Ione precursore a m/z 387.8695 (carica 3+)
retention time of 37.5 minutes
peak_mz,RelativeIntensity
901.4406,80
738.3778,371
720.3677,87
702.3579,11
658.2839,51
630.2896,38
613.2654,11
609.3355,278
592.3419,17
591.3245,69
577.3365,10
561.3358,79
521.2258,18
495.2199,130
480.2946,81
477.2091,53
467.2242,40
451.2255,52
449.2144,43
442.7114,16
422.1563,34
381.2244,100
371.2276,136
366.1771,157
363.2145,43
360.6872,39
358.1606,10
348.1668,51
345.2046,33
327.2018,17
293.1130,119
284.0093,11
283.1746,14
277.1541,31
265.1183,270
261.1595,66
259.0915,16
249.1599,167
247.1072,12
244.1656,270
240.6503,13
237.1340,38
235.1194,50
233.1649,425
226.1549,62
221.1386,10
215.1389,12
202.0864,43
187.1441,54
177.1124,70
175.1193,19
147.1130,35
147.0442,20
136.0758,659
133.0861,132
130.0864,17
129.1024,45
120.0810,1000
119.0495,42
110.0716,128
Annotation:
147.11 → y1 +K
244.17 → y2 +P
381.22 → y3 +H
480.29 → y4 +V
240.65 → y4++
609.34 → y5 +E
738.38 → y6 +E
901.44 → y7 +Y
451.23 → y7++
261.16 → b2 +FL
129.10 → y1-H2O
130.09 → y1-NH3
226.15 → y2-H2O
363.21 → y3-H2O
591.32 → y5-H2O
720.37 → y6-H2O
360.69 → y6-H2O++
442.71 → y7-NH3++
233.16 → a2
235.12 → internal-HP
237.13 → internal-VH
249.16 → internal-LY-CO
259.09 → internal-EE
265.12 → internal-YE-CO
277.15 → internal-LY
293.11 → internal-YE
348.17 → internal-EVH-H2O
358.16 → internal-EEV
366.18 → internal-EVH
422.16 → internal-YEE
495.22 → internal-EEVH
521.23 → internal-YEEV
110.07 → immonium H
120.08 → immonium F
136.08 → immonium Y
Plausible peptides:
1. FLYEEVHPK - 0.99
Formula: C56H80N12O15; Monoisotopic mass: 1160.5866 Da; Precursor error: +0.1 ppm; Matched intensity: 84%; Bonds covered: 7 of 8; Species: Homo sapiens; Order not shown by the fragments: F1-L2

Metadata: The specimen is from Homo sapiens. Note that fragmentation was by HCD.